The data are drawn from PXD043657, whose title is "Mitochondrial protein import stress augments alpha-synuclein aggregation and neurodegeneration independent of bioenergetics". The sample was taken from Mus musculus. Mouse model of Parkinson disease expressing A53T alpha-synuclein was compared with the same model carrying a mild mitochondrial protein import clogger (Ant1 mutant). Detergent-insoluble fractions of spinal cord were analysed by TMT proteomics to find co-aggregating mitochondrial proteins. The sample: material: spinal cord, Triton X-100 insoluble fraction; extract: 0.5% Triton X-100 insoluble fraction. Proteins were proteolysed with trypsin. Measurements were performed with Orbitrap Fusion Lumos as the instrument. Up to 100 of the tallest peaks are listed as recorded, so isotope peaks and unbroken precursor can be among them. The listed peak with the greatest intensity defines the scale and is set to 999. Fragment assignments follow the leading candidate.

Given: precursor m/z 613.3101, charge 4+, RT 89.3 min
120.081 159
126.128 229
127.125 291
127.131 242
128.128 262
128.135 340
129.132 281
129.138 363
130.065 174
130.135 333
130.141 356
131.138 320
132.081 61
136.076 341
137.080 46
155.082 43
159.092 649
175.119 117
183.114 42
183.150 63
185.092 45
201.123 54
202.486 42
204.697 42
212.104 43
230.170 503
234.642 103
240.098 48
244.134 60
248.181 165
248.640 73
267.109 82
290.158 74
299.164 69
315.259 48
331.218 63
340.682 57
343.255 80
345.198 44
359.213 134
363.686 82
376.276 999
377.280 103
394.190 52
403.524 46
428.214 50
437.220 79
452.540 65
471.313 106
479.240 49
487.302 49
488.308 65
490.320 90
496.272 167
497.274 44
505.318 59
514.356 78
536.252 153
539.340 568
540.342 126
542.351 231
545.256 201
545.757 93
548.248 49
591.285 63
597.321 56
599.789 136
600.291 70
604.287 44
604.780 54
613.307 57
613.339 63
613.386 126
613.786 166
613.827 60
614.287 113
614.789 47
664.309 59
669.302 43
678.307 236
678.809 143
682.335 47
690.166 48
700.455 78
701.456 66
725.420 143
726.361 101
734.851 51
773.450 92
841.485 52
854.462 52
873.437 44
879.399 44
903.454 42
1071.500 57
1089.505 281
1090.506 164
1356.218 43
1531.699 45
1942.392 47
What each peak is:
376.28,y1
159.09,W immonium
539.34,y2
230.17,intact tag
129.14,reporter
130.14,reporter
136.08,Y immonium
128.14,reporter
130.14,reporter
131.14,reporter
127.13,reporter
129.13,reporter
1089.51,b7
128.13,reporter
127.13,reporter
678.31,b9^2+
126.13,reporter
545.26,b7^2+
496.27,b2
1090.51,b7 isotope
120.08,F immonium
536.25,b7-H2O^2+
678.81,b9^2+ isotope
725.42,y3
359.21,b1
540.34,y2 isotope
377.28,y1 isotope
726.36,b4
545.76,b7^2+ isotope
267.11,int(HE)
363.69,b4^2+
437.22,b5^2+
290.16,b3-H2O^2+
248.64,b2^2+
299.16,b3^2+
452.54,b9^3+
331.22,a1
613.31,precursor^4+
1071.50,b7-H2O
597.32,b3
604.78,b8-H2O^2+
854.46,y4
734.85,b10^2+
428.21,b5-H2O^2+
137.08,Y immonium isotope
497.27,b2 isotope
873.44,b5
669.30,b9-H2O^2+
Best hit: (tmt)-EHTEFTDHELQEWYK(tmt) 99%
Mods: a TMT 6/10/11-plex tag on the N-terminus and a TMT 6/10/11-plex tag on K15
Precursor mass error: +6.4 ppm
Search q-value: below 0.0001
Protein match: Hippocalcin-like protein 1 (Hpcal1, P62748)
Protein positions: 18-32
Organism: Mus musculus
Order taken from the database: T6-D7, H8-E9